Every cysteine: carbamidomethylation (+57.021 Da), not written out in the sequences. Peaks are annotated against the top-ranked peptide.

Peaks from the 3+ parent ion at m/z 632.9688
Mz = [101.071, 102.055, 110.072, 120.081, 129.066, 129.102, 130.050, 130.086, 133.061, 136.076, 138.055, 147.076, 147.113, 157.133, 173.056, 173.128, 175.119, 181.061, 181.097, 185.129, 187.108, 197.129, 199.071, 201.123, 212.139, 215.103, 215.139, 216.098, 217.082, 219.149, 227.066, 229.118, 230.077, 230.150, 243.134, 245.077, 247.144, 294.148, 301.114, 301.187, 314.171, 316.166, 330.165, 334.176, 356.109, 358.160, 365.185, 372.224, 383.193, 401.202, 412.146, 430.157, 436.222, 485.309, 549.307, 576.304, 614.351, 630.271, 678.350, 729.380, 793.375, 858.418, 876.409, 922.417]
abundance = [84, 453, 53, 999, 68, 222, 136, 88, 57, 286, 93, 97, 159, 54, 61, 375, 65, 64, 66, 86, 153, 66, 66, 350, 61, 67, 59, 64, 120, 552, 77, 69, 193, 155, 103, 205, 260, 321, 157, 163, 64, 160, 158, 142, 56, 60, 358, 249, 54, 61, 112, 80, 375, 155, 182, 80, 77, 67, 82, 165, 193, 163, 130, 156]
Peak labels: y1 +K at 147.113; y2 +M[Oxidation] at 294.148; y3 +A at 365.185; y4 +A at 436.222; y5 +L at 549.307; y6 +E at 678.350; y7 +D at 793.375; y8 +E at 922.417; b2 +FV at 247.144; b3 +S at 334.176; b5 +LE at 576.304; b9 at 876.409; y1-H2O at 129.102; y1-NH3 at 130.086; y2-CH4SO at 230.150; y3-CH4SO at 301.187; y4-CH4SO at 372.224; y5-CH4SO at 485.309; y6-CH4SO at 614.351; y7-CH4SO at 729.380; y8-CH4SO at 858.418; b3-H2O at 316.166; a2 at 219.149; internal AG-CO at 101.071; internal AG at 129.066; internal LA-CO at 157.133; internal GD at 173.056; internal SL-CO at 173.128; internal LA at 185.129; internal VS at 187.108; internal SL at 201.123; internal DV at 215.103; internal LE-CO at 215.139; internal ED-CO at 217.082; internal ED-H2O at 227.066; internal VE at 229.118; internal GGD at 230.077; internal LE at 243.134; internal ED at 245.077; internal AGGD at 301.114; internal LEA at 314.171; internal SLE at 330.165; internal DEL at 358.160; internal SLEA at 401.202; E immonium at 102.055; F immonium at 120.081
Rank 1: FVSLEAGGDVEDELAAM[Oxidation]K
How sure: 99%
Alternative assignments: none in contention
Explained intensity: 85%
Cleavages seen: 12 of 17
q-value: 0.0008
Source protein: Membrane-associated 30 kD protein-like (Synpcc7942_0794, Q31Q43)
Location: 197-214
Protein's organism: Synechococcus elongatus
Observed mass: 1895.885 Da

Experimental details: Sample: Synechococcus elongatus PCC 7942 = FACHB-805. Experimental condition: strain: PCC 7942; material: isolated thylakoid membranes; genotype: wild type; medium: BG11; treatment: growth light (40 µmol photons m-2 s-1); time: 14 days. Enzyme used for proteolysis: trypsin. Analysis was carried out on Q Exactive.